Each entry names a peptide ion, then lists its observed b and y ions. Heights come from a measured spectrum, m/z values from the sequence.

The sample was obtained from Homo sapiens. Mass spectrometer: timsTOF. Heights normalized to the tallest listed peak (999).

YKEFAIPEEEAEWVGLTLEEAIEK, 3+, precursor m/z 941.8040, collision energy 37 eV
946.4593 = 999 b16^2
1053.5251 = 978 b18^2
1274.6283 = 841 b22^2
858.9382 = 776 y15^2
589.3192 = 769 y5
718.8326 = 740 b12^2
861.4065 = 733 b14^2
1045.5775 = 676 y9
752.3978 = 489 b6
1102.5990 = 481 y10
1307.6154 = 467 b11
811.8723 = 460 b13^2
568.2766 = 439 b4
639.3137 = 439 b5
889.9172 = 439 b15^2
1036.5072 = 424 y18^2
1266.6233 = 424 y22^2
923.4595 = 417 y16^2
460.2766 = 374 y4
932.4935 = 359 y8
1201.6675 = 338 y11
1202.1019 = 288 y21^2
718.3618 = 266 y6
1622.7373 = 266 b13
831.4458 = 208 y7

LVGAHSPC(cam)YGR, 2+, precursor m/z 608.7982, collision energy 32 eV
478.2773 = 999 b5
739.3192 = 668 y6
565.3093 = 443 b6
1004.4367 = 393 y9
652.2872 = 387 y5
1103.5051 = 375 y10
985.4560 = 325 b9
822.3927 = 312 b8
876.3781 = 300 y7
395.2037 = 212 y3

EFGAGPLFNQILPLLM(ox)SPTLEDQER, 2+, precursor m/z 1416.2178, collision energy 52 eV
1384.7260 = 999 b13
1221.5416 = 704 y10
432.2201 = 659 y3
1544.7625 = 624 y13
676.2897 = 500 y5
789.3737 = 443 y6
819.4036 = 307 b8

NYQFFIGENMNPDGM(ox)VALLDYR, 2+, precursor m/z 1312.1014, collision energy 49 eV
700.3090 = 999 b5
453.2092 = 722 y3
566.2933 = 622 y4
999.4570 = 484 b8
813.3930 = 346 b6
849.4829 = 346 y7
553.2405 = 338 b4
679.3774 = 315 y5
750.4145 = 238 y6

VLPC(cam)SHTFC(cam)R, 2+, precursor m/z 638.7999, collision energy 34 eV
967.3873 = 999 y7
807.3566 = 787 y6
1064.4401 = 650 y8
583.2657 = 643 y4
694.3341 = 424 b6
213.1598 = 301 b2
482.2180 = 274 y3
720.3246 = 240 y5
942.4502 = 233 b8

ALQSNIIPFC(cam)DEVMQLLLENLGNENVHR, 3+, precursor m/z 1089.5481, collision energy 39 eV
740.4301 = 999 b7
1004.5176 = 991 y17^2
627.3461 = 919 b6
1434.2125 = 847 y24^2
514.2620 = 831 b5
313.1870 = 799 b3
1264.1071 = 599 y21^2
825.3962 = 519 y7
1377.1912 = 519 y23^2
1477.7286 = 471 y25^2
1320.6490 = 448 y22^2
1487.7198 = 280 b13

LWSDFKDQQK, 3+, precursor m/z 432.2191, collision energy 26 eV
498.2433 = 999 y8^2
454.7273 = 956 y7^2
389.2001 = 894 b6^2
591.2829 = 869 y9^2
397.2138 = 677 y6^2
446.7136 = 527 b7^2
646.3519 = 490 y5
908.4472 = 354 y7
518.2569 = 292 y4
793.4203 = 285 y6
275.1714 = 248 y2
995.4792 = 205 y8

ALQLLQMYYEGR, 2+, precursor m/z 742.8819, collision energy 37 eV
687.3097 = 999 y5
313.1870 = 981 b3
539.3552 = 831 b5
426.2711 = 782 b4
946.4088 = 672 y7
798.4542 = 628 b7
524.2463 = 539 y4
818.3502 = 517 y6
667.4138 = 486 b6
1059.4928 = 433 y8
232.1404 = 398 y2
1300.6354 = 349 y10
361.1830 = 331 y3
1172.5769 = 256 y9
961.5176 = 164 b8

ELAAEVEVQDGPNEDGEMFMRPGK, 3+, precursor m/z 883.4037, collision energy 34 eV
1067.9802 = 999 y19^2
1018.4460 = 806 y18^2
904.3906 = 677 y16^2
301.1870 = 659 y3
1132.5016 = 559 y20^2
782.8478 = 501 y14^2
368.2021 = 430 y6^2
514.2507 = 430 b5
953.9247 = 415 y17^2
1168.0201 = 390 y21^2
1203.5387 = 383 y22^2
742.3618 = 376 b7
754.3370 = 369 y13^2
314.1711 = 340 b3
735.3970 = 326 y6
1174.5121 = 326 b21^2
841.4302 = 301 b8
705.8107 = 290 y12^2
433.7224 = 286 y7^2
243.1339 = 283 b2
385.2082 = 269 b4
840.3613 = 261 y15^2
588.3286 = 247 y5
1052.5016 = 247 y9
969.4888 = 240 b9
613.3192 = 208 b6
1352.6328 = 200 b13
995.4801 = 186 y8
1481.6754 = 172 b14
457.2881 = 158 y4
1564.6882 = 140 y14
1507.6669 = 132 y13
1141.5371 = 125 b11
866.4375 = 111 y7
1084.5157 = 90 b10